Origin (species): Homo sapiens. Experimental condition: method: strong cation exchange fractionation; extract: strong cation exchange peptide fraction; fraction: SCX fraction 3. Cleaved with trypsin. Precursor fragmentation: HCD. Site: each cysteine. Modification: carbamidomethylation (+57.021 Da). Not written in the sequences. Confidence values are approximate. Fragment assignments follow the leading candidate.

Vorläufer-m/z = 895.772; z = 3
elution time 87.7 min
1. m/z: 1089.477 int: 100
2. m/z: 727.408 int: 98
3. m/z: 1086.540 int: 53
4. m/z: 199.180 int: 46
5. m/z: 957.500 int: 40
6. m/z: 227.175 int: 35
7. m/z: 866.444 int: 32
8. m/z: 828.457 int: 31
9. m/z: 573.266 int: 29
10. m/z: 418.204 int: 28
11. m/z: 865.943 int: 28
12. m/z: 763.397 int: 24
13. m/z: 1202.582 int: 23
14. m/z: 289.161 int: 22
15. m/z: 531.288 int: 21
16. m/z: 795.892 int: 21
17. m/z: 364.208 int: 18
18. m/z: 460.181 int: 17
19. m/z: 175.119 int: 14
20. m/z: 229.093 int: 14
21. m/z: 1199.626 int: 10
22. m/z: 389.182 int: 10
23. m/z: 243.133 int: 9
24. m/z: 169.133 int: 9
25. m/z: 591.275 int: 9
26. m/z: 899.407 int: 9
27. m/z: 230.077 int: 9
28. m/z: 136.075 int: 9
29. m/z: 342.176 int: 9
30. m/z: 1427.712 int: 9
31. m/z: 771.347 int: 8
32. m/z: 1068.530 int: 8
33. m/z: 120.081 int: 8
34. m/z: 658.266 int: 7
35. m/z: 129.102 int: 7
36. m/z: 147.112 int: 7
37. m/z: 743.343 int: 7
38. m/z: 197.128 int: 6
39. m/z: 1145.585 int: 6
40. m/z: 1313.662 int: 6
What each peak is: y1 175.119, y2 289.161, y3 418.204, y4 531.288, y6 727.408, y6^2 364.208, y7 828.457, y8 957.500, y9 1086.540, y10 1199.626, y11 1313.662, y12 1427.712, b2 227.175, b8 771.347, b10 899.407, y9-H2O 1068.530, a2 199.180, int PV-CO 169.133, int PV 197.128, int NN 229.093, int GDG 230.077, int IE 243.133, int NNL 342.176
Likeliest peptide: IIEDGDGAGAGTTVNNLEETPVIENR selected as M+1
Reliability: 0.90
Molecular formula: C111H182N32O45
Calculated mass: 2683.2937 Da
Cleavages seen: 14 of 25
Protein match: Pericentriolar material 1 protein (PCM1, Q15154)
Residues: 1546-1571
Organism: Homo sapiens
Precursor neutral mass: 2684.294 Da (M+1 peak)
Order not shown by the fragments: E3-A8, G9-A10, G11-V14, P21-V22